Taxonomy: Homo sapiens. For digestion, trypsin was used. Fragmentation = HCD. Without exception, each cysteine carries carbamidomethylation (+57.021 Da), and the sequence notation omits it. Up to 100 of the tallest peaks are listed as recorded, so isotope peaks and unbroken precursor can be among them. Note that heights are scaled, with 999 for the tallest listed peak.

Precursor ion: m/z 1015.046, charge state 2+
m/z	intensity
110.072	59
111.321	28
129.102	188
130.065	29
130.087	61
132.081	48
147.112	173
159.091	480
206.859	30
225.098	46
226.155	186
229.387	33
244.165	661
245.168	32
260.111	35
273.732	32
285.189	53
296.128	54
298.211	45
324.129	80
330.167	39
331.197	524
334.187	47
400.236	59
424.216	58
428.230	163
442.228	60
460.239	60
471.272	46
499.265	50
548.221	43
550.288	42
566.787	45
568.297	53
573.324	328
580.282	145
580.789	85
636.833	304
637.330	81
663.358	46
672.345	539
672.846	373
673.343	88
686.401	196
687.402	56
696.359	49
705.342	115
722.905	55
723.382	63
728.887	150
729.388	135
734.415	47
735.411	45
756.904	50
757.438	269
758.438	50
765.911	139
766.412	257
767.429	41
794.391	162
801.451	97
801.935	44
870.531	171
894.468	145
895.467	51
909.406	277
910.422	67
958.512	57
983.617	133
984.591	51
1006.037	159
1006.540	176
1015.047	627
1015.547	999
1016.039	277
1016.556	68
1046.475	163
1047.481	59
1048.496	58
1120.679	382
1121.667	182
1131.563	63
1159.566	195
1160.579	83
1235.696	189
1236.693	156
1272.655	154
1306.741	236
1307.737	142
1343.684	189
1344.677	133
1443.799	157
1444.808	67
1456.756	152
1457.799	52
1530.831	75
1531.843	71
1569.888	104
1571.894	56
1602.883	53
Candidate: AGLWASHADHLLALLESPK, almost certain, 99%
Theoretical neutral mass: 2028.0793 Da
Explained intensity: 85%
Order not shown by the fragments: A1-L3
Labelled peaks:
mz,ion
147.112,y_1 +K
244.165,y_2 +P
331.197,y_3 +S
460.239,y_4 +E
573.324,y_5 +L
686.401,y_6 +L
757.438,y_7 +A
870.531,y_8 +L
983.617,y_9 +L
1120.679,y_10 +H
1235.696,y_11 +D
1306.741,y_12 +A
1443.799,y_13 +H
1530.831,y_14 +S
765.911,y_14^2
801.451,y_15^2 +A
894.468,y_16^2 +W
428.230,b_4
499.265,b_5 +A
794.391,b_8 +SHA
909.406,b_9 +D
1046.475,b_10 +H
1159.566,b_11 +L
580.282,b_11^2
1272.655,b_12 +L
636.833,b_12^2
1343.684,b_13 +A
672.345,b_13^2
1456.756,b_14 +L
728.887,b_14^2
129.102,y_1-H2O
130.087,y_1-NH3
226.155,y_2-H2O
442.228,y_4-H2O
756.904,y_14-H2O^2
568.297,b_6-H2O
705.342,b_7-H2O
400.236,a_4
471.272,a_5
1131.563,a_11
1006.037,precursor-H2O^2
1015.047,precursor^2
225.098,int. SH
298.211,int. LLA
324.129,int. HAD
330.167,int. LES
110.072,Imm-H
159.091,Imm-W
245.168,y_2 13C
580.789,b_11^2 13C
637.330,b_12^2 13C
672.846,b_13^2 13C
673.343,b_13^2 13C2
687.402,y_6 13C
729.388,b_14^2 13C
758.438,y_7 13C
766.412,y_14^2 13C
1006.540,precursor-H2O^2 13C
1015.547,precursor^2 13C
1047.481,b_10 13C
1160.579,b_11 13C
1236.693,y_11 13C
1307.737,y_12 13C
1344.677,b_13 13C
1444.808,y_13 13C
1531.843,y_14 13C